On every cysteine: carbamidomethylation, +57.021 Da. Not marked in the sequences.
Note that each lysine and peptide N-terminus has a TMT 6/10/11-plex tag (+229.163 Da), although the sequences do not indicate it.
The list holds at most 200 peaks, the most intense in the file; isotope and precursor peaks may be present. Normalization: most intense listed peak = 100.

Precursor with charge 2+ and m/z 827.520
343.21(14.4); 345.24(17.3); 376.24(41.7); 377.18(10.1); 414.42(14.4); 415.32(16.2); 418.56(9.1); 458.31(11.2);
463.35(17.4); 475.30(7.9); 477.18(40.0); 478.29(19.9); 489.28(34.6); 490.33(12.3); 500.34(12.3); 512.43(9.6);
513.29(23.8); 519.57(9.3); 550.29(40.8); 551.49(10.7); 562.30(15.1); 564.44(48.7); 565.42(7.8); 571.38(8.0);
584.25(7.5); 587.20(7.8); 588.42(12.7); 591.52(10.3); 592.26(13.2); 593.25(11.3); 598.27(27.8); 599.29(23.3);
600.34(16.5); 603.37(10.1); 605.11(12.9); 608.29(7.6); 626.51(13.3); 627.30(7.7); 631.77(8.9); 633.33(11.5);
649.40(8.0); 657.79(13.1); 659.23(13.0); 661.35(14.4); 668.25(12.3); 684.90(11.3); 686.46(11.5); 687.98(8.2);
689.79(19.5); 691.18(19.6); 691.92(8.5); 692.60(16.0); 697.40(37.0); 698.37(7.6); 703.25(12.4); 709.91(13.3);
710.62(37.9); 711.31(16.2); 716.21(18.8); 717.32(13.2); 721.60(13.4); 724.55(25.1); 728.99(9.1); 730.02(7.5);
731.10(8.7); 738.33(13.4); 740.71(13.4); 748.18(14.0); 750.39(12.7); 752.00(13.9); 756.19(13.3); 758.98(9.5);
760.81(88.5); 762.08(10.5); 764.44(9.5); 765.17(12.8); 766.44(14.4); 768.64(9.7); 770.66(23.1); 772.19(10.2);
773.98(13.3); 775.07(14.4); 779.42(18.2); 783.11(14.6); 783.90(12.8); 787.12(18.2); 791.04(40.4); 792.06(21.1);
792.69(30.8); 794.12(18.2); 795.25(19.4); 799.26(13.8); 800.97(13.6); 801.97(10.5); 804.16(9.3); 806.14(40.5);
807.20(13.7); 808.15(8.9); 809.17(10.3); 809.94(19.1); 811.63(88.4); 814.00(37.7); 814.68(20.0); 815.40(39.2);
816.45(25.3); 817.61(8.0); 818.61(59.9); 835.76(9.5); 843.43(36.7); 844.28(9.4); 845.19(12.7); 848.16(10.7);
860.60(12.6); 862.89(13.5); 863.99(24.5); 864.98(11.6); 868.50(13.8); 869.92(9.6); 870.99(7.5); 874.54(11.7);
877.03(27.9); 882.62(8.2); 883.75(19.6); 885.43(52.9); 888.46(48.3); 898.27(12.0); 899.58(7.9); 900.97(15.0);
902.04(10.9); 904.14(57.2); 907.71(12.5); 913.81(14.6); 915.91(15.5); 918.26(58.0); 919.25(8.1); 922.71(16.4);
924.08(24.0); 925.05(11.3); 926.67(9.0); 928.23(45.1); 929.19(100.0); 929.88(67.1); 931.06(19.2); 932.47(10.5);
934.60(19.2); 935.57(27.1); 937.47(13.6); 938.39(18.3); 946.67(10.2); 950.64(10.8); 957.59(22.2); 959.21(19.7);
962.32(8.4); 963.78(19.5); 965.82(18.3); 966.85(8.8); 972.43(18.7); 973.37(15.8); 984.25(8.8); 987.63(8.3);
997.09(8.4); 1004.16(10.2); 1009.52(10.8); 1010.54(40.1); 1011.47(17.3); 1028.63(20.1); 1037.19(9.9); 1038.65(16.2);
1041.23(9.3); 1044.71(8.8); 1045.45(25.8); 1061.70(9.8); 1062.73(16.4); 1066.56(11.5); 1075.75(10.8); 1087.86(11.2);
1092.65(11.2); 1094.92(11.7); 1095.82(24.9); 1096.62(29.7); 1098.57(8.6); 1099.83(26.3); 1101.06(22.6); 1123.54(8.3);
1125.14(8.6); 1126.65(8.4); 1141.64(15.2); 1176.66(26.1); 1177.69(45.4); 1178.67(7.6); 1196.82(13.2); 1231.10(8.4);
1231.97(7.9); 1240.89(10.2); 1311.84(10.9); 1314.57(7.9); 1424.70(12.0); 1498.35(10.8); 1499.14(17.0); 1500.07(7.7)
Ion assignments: y1 (376.24), y3 (562.30), y4 (633.33), y6 (843.43), y7 (957.59), y8 (1028.63), y9 (1141.64), y9^2 (571.38), y11 (1311.84), b1 (343.21), b3 (513.29), b4 (626.51), b5 (697.40), b6 (811.63), b9 (1092.65), b4-H2O (608.29), precursor-H2O^2 (818.61), y1+i (377.18), b5+i (698.37), y6+i (844.28)
Rank 1: IAVIANPLAGEK
How sure: probable, 90%
Monoisotopic mass: 1653.0231 Da
Intensity explained: 13%
Precursor neutral mass: 1653.025 Da
Order taken from the database: A2-V3, P7-L8, G10-E11

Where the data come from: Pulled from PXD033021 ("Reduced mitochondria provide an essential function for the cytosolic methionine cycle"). Species: Paratrimastix pyriformis. Experimental condition: material: cells; tmt channels: differential centrifugation subcellular fractions (LOPIT). Peptides were generated by digestion with trypsin. The measurements used Orbitrap Fusion as the mass spectrometer and CID for fragmentation. The fragment scans are low resolution (about ±0.5 m/z).